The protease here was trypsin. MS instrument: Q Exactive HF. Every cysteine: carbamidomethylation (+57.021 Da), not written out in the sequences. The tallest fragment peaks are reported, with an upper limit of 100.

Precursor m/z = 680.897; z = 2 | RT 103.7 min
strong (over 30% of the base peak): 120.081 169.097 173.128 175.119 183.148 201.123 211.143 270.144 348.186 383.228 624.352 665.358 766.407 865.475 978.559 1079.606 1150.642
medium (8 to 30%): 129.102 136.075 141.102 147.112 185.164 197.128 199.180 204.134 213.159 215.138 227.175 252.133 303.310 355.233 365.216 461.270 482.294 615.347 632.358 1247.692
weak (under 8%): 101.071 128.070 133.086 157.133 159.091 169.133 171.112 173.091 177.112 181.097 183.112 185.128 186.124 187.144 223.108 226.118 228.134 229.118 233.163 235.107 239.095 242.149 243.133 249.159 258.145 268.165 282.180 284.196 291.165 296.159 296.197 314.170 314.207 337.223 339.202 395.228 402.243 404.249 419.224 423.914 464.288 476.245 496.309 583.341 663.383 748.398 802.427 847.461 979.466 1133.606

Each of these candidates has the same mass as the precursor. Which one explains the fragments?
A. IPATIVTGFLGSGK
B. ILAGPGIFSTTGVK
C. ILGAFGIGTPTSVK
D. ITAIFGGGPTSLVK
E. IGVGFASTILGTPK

A, IPATIVTGFLGSGK. Ion matches (b and y): 17 for A, 6 for B, 7 for C, 4 for D and 4 for E.

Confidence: secure
Labelled peaks:
m/z 147.112: y1
m/z 204.134: y2
m/z 291.165: y3
m/z 348.186: y4
m/z 461.270: y5
m/z 665.358: y7
m/z 766.407: y8
m/z 865.475: y9
m/z 978.559: y10
m/z 1079.606: y11
m/z 1150.642: y12
m/z 1247.692: y13
m/z 624.352: y13++
m/z 211.143: b2
m/z 282.180: b3
m/z 383.228: b4
m/z 496.309: b5
m/z 129.102: y1-H2O
m/z 186.124: y2-H2O
m/z 748.398: y8-H2O
m/z 847.461: y9-H2O
m/z 1133.606: y12-NH3
m/z 615.347: y13-H2O++
m/z 365.216: b4-H2O
m/z 183.148: a2
m/z 355.233: a4
m/z 141.102: int(PA-CO)
m/z 169.097: int(PA)
m/z 171.112: int(LG)
m/z 173.091: int(AT)
m/z 173.128: int(VT-CO)
m/z 183.112: int(VT-H2O)
m/z 185.164: int(IV-CO)
m/z 187.144: int(TI-CO)
m/z 197.128: int(TI-H2O)
m/z 201.123: int(VT)
m/z 213.159: int(IV)
m/z 215.138: int(TI)
m/z 252.133: int(PAT-H2O)
m/z 258.145: int(VTG)
m/z 270.144: int(PAT)
m/z 296.197: int(TIV-H2O)
m/z 314.207: int(TIV)
m/z 419.224: int(TGFL)
m/z 482.294: int(PATIV)
m/z 583.341: int(PATIVT)
m/z 120.081: imm. F